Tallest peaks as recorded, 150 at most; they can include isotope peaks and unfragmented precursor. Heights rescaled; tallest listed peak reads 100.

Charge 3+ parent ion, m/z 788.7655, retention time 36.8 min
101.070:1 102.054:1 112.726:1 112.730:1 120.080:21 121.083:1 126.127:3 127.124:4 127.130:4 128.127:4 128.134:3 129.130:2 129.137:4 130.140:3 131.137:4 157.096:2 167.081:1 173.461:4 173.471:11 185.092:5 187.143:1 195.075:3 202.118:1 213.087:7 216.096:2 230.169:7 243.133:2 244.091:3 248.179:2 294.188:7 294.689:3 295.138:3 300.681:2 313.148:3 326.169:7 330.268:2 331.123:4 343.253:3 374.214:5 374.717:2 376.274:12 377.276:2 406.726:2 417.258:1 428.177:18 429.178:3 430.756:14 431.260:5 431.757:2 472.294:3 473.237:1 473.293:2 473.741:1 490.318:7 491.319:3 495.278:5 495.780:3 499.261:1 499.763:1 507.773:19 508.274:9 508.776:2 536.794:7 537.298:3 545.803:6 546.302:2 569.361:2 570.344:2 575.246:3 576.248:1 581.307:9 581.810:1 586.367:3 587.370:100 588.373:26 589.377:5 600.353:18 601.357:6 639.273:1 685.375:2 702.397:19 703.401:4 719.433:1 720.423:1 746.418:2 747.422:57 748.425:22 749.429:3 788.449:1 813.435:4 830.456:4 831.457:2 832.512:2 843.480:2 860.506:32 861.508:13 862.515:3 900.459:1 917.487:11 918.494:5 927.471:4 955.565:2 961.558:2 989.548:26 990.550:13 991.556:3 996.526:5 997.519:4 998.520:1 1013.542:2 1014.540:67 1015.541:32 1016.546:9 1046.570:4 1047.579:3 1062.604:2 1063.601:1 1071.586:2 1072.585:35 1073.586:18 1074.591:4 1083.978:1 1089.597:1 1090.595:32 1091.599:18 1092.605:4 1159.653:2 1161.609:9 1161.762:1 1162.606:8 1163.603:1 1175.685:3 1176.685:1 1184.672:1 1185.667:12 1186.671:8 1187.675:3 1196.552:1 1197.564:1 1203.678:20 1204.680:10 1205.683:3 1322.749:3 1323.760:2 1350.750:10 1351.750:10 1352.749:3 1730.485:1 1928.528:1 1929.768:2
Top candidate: (+229.16)-IEQFIETLFPSQDPNK(+229.16)
Confidence: secure
Mods: a TMT 6/10/11-plex tag on the N-terminus and a TMT 6/10/11-plex tag on K16
Matched intensity: 86%
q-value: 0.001
Source protein: Squalene synthase (CTHT_0047830, G0SAU6)
Ion assignments:
m/z 101.070: immonium Q
m/z 102.054: immonium E
m/z 120.080: immonium F
m/z 121.083: immonium F 13C
m/z 126.127: tag reporter
m/z 127.124: tag reporter
m/z 127.130: tag reporter
m/z 128.127: tag reporter
m/z 128.134: tag reporter
m/z 129.130: tag reporter
m/z 129.137: tag reporter
m/z 130.140: tag reporter
m/z 131.137: tag reporter
m/z 157.096: PS-CO internal
m/z 167.081: PS-H2O internal
m/z 185.092: PS internal
m/z 213.087: DP internal
m/z 216.096: SQ internal
m/z 230.169: whole tag
m/z 243.133: IE internal
m/z 244.091: QD internal
m/z 294.188: y_3^2
m/z 294.689: y_3^2 13C
m/z 295.138: PSQ-H2O internal
m/z 313.148: PSQ internal
m/z 331.123: SQD internal
m/z 343.253: b_1
m/z 376.274: y_1
m/z 377.276: y_1 13C
m/z 406.726: y_5-H2O^2
m/z 428.177: PSQD internal
m/z 429.178: PSQD internal 13C
m/z 472.294: b_2
m/z 490.318: y_2
m/z 491.319: y_2 13C
m/z 499.261: y_7-NH3^2
m/z 499.763: y_7-NH3^2 13C
m/z 507.773: y_7^2
m/z 508.274: y_7^2 13C
m/z 508.776: y_7^2 13C2
m/z 569.361: y_3-H2O
m/z 570.344: y_3-NH3
m/z 581.307: y_8^2
m/z 581.810: y_8^2 13C
m/z 587.370: y_3
m/z 588.373: y_3 13C
m/z 589.377: y_3 13C2
m/z 600.353: b_3
m/z 601.357: b_3 13C
m/z 639.273: PSQDPN internal
m/z 685.375: y_4-NH3
m/z 702.397: y_4
m/z 703.401: y_4 13C
m/z 747.422: b_4
m/z 748.425: b_4 13C
m/z 749.429: b_4 13C2
m/z 813.435: y_5-NH3
m/z 830.456: y_5
m/z 831.457: y_5 13C
m/z 832.512: a_5
m/z 843.480: b_5-NH3
m/z 860.506: b_5
m/z 861.508: b_5 13C
m/z 862.515: b_5 13C2
m/z 900.459: y_6-NH3
m/z 917.487: y_6
m/z 918.494: y_6 13C
m/z 961.558: a_6
m/z 989.548: b_6
m/z 990.550: b_6 13C
m/z 991.556: b_6 13C2
m/z 996.526: y_7-H2O
m/z 1014.540: y_7
m/z 1015.541: y_7 13C
m/z 1016.546: y_7 13C2
m/z 1062.604: a_7
m/z 1063.601: a_7 13C
m/z 1072.585: b_7-H2O
m/z 1073.586: b_7-H2O 13C
m/z 1074.591: b_7-H2O 13C2
m/z 1090.595: b_7
m/z 1091.599: b_7 13C
m/z 1092.605: b_7 13C2
m/z 1161.609: y_8
m/z 1162.606: y_8 13C
m/z 1163.603: y_8 13C2
m/z 1175.685: a_8
m/z 1176.685: a_8 13C
m/z 1185.667: b_8-H2O
m/z 1186.671: b_8-H2O 13C
m/z 1187.675: b_8-H2O 13C2
m/z 1203.678: b_8
m/z 1204.680: b_8 13C
m/z 1205.683: b_8 13C2
m/z 1322.749: a_9
m/z 1323.760: a_9 13C
m/z 1350.750: b_9
m/z 1351.750: b_9 13C
m/z 1352.749: b_9 13C2

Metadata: Source species: Thermochaetoides thermophila. Sample conditions: strain: CGMCC 3.17990; material: mycelium; medium: CCM medium; time: 3 days growth; temperature: 30, 50 and 55 °C mixed in one TMT set; fraction: 14. The digestion used trypsin. For these measurements the instrument was Q Exactive Plus and fragmentation was done by HCD.